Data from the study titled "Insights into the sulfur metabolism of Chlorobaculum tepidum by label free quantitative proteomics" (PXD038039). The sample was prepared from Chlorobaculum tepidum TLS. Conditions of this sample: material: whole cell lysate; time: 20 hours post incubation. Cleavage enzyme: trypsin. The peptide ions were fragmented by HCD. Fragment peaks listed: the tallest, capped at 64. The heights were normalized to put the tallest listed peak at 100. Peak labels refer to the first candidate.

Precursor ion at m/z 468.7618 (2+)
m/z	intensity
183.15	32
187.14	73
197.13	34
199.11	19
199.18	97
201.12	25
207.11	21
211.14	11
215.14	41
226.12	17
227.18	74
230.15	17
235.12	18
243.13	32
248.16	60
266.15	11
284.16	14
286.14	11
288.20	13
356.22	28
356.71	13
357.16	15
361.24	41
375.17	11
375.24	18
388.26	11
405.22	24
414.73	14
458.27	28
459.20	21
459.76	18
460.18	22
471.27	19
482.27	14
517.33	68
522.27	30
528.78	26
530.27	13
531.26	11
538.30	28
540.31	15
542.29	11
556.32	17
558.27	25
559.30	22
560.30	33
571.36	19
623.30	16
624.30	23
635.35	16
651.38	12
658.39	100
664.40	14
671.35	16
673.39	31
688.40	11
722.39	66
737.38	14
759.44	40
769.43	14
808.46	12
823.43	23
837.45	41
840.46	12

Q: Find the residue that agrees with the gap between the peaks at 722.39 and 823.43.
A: Between the peaks lies a gap of 101.04, matching threonine (T), for which the residue mass is 101.05.

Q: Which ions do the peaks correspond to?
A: 288.20 y2 +LR | 375.24 y3 +S | 522.27 y4 +M[Oxidation] | 635.35 y5 +L | 722.39 y6 +S | 823.43 y7 +T | 215.14 b2 +LT | 458.27 y4-CH4SO | 571.36 y5-CH4SO | 658.39 y6-CH4SO | 759.44 y7-CH4SO | 197.13 b2-H2O | 284.16 b3-H2O | 187.14 a2 | 459.76 precursor-H2O++

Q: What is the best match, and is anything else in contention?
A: LTSLM[Oxidation]SLR
Confidence: high, 95%
Probable second peptide in the scan: QGSFGVLTK/2 at m/z 468.76, with 248.16 y2 | 361.24 y3 | 517.33 y5 | 664.40 y6 | 808.46 y8